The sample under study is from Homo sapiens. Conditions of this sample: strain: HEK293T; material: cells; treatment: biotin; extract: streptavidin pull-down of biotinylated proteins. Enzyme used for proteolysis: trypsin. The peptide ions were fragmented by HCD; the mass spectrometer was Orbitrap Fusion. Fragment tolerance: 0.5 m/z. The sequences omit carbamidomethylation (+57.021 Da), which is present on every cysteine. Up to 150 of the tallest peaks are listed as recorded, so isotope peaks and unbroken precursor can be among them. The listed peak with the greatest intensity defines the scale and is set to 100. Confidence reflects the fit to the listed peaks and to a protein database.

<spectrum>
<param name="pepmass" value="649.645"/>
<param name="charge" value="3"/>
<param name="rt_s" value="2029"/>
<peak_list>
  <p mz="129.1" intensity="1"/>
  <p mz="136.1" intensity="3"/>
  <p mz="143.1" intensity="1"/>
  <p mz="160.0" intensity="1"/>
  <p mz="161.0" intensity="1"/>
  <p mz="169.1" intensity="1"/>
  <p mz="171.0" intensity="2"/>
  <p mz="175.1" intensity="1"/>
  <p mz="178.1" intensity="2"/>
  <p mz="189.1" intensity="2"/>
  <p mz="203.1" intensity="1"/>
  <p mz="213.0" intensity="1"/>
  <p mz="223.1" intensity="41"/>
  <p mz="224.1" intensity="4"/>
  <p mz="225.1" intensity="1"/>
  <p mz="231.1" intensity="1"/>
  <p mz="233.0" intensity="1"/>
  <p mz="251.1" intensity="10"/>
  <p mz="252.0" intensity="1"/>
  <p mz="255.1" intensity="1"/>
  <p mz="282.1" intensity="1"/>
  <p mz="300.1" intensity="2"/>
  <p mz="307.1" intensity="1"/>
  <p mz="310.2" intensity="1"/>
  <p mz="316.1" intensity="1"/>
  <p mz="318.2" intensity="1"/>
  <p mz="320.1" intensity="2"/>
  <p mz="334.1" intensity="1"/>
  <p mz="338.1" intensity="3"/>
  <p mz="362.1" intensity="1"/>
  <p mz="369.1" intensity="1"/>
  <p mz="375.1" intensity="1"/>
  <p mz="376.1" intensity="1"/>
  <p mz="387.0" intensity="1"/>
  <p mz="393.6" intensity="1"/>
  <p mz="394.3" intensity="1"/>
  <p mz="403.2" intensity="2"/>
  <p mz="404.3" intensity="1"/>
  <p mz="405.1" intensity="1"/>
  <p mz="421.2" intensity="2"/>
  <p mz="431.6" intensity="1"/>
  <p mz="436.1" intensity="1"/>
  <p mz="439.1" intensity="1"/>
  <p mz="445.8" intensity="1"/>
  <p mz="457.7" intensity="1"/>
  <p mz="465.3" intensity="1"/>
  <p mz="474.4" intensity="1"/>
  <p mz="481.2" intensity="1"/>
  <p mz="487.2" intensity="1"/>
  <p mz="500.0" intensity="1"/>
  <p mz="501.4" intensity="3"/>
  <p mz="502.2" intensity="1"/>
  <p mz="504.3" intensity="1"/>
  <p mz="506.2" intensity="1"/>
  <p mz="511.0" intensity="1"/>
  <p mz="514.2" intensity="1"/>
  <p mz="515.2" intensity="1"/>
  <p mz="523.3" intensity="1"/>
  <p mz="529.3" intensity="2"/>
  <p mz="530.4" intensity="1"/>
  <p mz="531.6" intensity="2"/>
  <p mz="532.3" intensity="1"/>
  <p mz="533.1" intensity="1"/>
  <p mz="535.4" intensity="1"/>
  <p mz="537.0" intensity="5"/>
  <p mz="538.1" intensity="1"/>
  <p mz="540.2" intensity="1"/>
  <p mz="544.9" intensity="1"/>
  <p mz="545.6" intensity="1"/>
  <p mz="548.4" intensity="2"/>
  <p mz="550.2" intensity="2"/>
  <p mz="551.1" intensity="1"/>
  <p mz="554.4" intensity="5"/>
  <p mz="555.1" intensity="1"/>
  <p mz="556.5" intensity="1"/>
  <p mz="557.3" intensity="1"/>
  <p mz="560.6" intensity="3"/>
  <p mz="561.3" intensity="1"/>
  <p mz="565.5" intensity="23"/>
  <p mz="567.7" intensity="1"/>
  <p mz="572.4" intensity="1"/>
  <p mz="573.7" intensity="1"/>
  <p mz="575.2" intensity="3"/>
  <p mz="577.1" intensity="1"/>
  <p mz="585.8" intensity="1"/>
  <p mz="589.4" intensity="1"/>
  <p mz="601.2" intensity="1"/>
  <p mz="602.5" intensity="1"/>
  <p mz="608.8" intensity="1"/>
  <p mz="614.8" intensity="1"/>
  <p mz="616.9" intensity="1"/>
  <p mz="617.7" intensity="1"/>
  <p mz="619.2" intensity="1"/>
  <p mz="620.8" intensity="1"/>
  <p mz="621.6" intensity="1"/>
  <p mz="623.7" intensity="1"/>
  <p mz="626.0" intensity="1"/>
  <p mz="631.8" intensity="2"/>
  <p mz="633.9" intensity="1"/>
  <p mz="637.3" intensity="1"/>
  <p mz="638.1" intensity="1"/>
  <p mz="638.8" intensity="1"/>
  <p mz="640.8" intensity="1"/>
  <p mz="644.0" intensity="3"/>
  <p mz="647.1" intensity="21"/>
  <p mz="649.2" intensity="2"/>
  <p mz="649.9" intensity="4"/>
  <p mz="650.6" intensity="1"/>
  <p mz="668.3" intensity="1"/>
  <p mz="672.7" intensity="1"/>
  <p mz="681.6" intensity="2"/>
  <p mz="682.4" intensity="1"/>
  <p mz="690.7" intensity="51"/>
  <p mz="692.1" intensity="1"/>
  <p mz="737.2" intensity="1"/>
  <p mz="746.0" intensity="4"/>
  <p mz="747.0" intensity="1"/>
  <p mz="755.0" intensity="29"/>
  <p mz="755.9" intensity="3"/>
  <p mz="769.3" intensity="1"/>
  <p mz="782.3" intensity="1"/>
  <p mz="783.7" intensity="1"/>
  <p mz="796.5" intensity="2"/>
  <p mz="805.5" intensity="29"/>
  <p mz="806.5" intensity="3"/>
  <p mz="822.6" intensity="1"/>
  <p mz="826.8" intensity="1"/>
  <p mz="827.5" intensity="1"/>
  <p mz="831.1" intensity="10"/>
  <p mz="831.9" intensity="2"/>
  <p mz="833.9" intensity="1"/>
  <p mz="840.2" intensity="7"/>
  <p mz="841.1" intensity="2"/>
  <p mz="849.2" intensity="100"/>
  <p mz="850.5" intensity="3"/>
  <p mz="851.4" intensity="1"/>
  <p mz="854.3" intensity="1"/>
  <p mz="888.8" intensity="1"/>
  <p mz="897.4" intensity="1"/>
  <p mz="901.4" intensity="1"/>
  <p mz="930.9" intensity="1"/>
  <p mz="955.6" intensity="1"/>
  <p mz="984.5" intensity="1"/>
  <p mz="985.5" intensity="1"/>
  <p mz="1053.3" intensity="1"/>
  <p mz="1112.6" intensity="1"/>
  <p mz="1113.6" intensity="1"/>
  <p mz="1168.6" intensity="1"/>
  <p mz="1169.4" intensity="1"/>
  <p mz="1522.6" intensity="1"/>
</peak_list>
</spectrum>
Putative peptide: SYSTESYGASQTRPVSAR
P(correct): 99%
Chemical formula: C81H127N25O31
Calculated monoisotopic mass: 1945.9130 Da
Cleavages seen: 9 of 17
Organism: Homo sapiens
What each peak is:
y16++: 849.2
y13++: 690.7
a2: 223.1
y15++: 805.5
y14++: 755.0
y11++: 565.5
y12++: 647.1
b2: 251.1
y10++: 537.0
y14-H2O++: 746.0
imm. Y: 136.1
y9++: 501.4
b3: 338.1
prec-H2O+++: 644.0
y15-H2O++: 796.5
y5: 529.3
y5 isotope: 530.4